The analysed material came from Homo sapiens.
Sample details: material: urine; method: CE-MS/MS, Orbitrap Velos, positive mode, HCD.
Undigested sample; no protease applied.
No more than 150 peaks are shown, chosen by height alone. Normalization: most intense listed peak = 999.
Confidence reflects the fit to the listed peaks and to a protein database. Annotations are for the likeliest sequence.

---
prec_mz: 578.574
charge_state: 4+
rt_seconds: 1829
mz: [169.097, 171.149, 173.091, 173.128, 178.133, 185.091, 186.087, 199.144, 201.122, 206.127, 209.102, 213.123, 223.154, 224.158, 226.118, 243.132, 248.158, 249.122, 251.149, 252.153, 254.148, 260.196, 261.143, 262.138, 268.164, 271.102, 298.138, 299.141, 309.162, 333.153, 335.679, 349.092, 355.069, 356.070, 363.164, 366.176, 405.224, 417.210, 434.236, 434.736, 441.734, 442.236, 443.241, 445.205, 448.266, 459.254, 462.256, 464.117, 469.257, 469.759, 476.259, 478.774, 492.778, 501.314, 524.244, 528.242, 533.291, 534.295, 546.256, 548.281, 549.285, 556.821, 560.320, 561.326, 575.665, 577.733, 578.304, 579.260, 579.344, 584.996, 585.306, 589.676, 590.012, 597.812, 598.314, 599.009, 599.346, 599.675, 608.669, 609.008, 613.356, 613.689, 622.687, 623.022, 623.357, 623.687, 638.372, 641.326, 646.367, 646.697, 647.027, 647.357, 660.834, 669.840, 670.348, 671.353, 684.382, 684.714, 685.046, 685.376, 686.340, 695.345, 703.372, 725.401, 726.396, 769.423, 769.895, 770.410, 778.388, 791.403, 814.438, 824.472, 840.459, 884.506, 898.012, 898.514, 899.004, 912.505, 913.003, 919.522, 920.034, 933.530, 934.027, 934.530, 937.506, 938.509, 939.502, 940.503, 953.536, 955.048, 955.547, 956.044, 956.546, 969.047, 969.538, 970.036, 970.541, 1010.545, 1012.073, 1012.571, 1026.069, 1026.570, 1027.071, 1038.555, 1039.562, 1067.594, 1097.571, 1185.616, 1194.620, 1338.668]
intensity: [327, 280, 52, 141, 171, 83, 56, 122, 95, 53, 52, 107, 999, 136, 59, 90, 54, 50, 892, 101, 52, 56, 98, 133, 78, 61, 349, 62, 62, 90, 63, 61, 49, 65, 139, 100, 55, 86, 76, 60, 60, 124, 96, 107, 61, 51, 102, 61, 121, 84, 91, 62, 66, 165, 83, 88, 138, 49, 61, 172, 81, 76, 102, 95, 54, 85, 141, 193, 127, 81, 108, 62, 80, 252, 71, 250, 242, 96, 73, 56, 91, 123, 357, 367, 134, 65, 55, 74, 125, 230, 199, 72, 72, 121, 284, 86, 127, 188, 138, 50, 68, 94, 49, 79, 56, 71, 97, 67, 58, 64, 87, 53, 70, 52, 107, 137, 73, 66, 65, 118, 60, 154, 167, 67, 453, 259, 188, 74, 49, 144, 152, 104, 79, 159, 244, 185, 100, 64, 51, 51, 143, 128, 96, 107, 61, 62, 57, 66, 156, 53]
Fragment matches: [(261.143, "y2"), (686.340, "b6"), (814.438, "b7"), (492.778, "b9++"), (556.821, "b10++"), (898.012, "b17++"), (599.009, "b17+++"), (933.530, "b18++"), (622.687, "b18+++"), (969.047, "b19++"), (646.367, "b19+++"), (1026.069, "b20++"), (684.382, "b20+++"), (243.132, "y2-H2O"), (434.236, "b8-H2O++"), (434.736, "b8-H2O++ isotope"), (599.346, "b17+++ isotope"), (599.675, "b17+++ 2nd isotope"), (623.022, "b18+++ isotope"), (623.357, "b18+++ 2nd isotope"), (623.687, "b18+++ 3rd isotope"), (646.697, "b19+++ isotope"), (647.027, "b19+++ 2nd isotope"), (647.357, "b19+++ 3rd isotope"), (684.714, "b20+++ isotope"), (685.046, "b20+++ 2nd isotope"), (685.376, "b20+++ 3rd isotope"), (898.514, "b17++ isotope"), (934.027, "b18++ isotope"), (934.530, "b18++ 2nd isotope"), (1026.570, "b20++ isotope"), (1027.071, "b20++ 2nd isotope")]
Call: LREGETKAVKTVRTPGAAANLE (90%)
Modifications: none
Elemental formula: C98H171N31O33
Calculated mass: 2310.2656 Da
Intensity explained: 24%
Bonds covered: 8 of 21
From protein: Alpha-1B-glycoprotein (A1BG, P04217)
Residues: 435-456
Organism: Homo sapiens
Order not fixed by the main ion series: L1-T6, A8-V9, T11-A17, L21-E22